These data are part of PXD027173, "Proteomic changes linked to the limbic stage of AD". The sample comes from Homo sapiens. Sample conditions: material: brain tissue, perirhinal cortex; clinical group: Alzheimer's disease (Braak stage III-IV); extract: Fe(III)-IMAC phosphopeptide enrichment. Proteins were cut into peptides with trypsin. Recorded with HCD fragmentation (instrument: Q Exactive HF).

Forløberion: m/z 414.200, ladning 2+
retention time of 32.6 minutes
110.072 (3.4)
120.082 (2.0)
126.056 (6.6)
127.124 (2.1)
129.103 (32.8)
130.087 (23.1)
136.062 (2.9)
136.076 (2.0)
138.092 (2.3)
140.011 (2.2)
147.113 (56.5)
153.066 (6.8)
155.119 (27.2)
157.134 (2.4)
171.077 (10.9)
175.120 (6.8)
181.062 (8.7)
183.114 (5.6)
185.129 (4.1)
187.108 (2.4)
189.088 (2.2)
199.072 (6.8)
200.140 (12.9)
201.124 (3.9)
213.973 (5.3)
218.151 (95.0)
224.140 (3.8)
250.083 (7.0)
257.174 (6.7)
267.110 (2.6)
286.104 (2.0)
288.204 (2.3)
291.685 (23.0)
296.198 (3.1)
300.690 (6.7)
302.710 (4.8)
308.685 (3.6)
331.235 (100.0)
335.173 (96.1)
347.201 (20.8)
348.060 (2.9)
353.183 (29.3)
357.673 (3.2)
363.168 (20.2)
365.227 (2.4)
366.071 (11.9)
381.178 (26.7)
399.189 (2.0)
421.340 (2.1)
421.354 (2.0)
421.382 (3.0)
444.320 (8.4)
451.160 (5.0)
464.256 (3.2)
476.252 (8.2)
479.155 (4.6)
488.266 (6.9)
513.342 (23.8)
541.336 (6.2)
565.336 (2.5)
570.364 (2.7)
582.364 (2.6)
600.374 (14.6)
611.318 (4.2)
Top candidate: ESS[+79.9663]ILAK (0.95)
Modified residues: phosphorylation on S3
Formula: C32H59N8O15P
Explained intensity: 52%
Backbone bonds with an ion: 5 of 6
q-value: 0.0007
Precursor neutral mass: 826.385 Da
Residues the ladder does not order: E1-S2
Ion assignments:
m/z 129.103: y1-H2O
m/z 130.087: y1-NH3
m/z 147.113: y1
m/z 157.134: int(LA-CO)
m/z 185.129: int(LA)
m/z 189.088: a2
m/z 199.072: b2-H2O
m/z 200.140: y2-H2O
m/z 201.124: y2-NH3
m/z 218.151: y2
m/z 257.174: y5-H3PO4^2+
m/z 286.104: b3-H3PO4
m/z 300.690: y6-H3PO4^2+
m/z 331.235: y3
m/z 366.071: b3-H2O
m/z 399.189: b4-H3PO4
m/z 444.320: y4
m/z 479.155: b4-H2O
m/z 513.342: y5-H3PO4
m/z 600.374: y6-H3PO4
m/z 611.318: y5